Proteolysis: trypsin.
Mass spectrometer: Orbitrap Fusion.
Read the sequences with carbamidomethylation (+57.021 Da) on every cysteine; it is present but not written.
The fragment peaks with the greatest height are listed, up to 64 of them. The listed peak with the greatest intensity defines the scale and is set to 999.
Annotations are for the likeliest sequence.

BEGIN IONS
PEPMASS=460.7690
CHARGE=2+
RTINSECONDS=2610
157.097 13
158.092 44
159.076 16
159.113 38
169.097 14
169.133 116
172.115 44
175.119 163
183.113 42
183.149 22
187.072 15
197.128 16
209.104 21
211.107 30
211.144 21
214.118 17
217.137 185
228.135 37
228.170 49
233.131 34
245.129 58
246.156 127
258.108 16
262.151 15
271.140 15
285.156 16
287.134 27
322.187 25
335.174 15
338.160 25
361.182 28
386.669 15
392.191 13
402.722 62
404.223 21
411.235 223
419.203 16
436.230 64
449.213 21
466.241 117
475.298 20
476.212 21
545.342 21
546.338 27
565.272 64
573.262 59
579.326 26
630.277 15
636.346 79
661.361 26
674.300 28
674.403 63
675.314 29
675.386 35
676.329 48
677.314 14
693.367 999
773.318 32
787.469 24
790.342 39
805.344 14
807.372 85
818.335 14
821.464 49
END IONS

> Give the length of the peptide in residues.
The peptide is 9 residues long.

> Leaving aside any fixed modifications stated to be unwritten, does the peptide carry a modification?
Modifications to report: none.

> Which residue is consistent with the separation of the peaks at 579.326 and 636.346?
Difference 57.020, in line with glycine (G) (residue mass 57.021).

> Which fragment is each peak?
175.119: y1 +R; 262.151: y2 +S; 466.241: y4 +GF; 579.326: y5 +I; 636.346: y6 +G; 693.367: y7 +G; 821.464: y8 +K; 411.235: y8++; 228.170: b2 +VK; 158.092: y1-NH3; 392.191: y3-NH3; 449.213: y4-NH3; 402.722: y8-NH3++; 211.144: b2-NH3; 228.135: int(GGI); 285.156: int(GGIG)

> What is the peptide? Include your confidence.
VKGGIGFSR
Posterior probability: 0.99

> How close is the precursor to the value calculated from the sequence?
With a calculated m/z of 460.7693, the error comes to -0.5 ppm.

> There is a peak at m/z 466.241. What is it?
Ion y4 is the peak at m/z 466.241: the last 4 residues (GFSR), charge 1+.

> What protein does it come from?
Porin domain-containing protein (SPO2290, Q5LR41, Ruegeria pomeroyi), residues 238 to 246.

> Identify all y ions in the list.
y1, y2, y4, y5, y6, y7 and y8.